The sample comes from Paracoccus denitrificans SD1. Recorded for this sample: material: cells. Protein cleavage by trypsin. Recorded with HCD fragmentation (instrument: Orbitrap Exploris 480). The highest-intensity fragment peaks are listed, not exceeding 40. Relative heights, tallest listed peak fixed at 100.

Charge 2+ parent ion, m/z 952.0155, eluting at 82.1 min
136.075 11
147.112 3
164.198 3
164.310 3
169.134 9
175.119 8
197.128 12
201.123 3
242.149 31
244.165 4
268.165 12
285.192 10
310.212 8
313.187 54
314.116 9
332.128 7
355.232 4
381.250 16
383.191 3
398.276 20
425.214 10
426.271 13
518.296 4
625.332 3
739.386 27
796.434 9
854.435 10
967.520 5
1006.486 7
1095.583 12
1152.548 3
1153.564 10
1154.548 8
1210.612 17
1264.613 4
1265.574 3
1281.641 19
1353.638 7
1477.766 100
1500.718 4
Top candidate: AGLALPVADQITQTVSYR 99%
Modified residues: none | Molecular formula: C84H139N23O27 | Monoisotopic mass: 1902.0211 Da | Error: -2.4 ppm | Matched intensity: 83% | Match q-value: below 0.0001 | Source protein: SAM-dependent methyltransferase (Pden_2584, A1B577) | Measured neutral mass: 1902.016 Da | Residues the ladder does not order: A1-L3, P6-V7, T12-Q13, T14-V15, S16-Y17
Annotated peaks: imm Y 136.075; PV-CO internal 169.134; y1 175.119; PV internal 197.128; TV internal 201.123; b3 242.149; PVA internal 268.165; a4 285.192; LPV internal 310.212; b4 313.187; GLAL internal 355.232; ALPV internal 381.250; PVAD internal 383.191; a5 398.276; y3 425.214; b5 426.271; y5 625.332; y13(2+) 739.386; y7 854.435; y8 967.520; y9 1095.583; y10 1210.612; y11-NH3 1264.613; y11 1281.641; y13 1477.766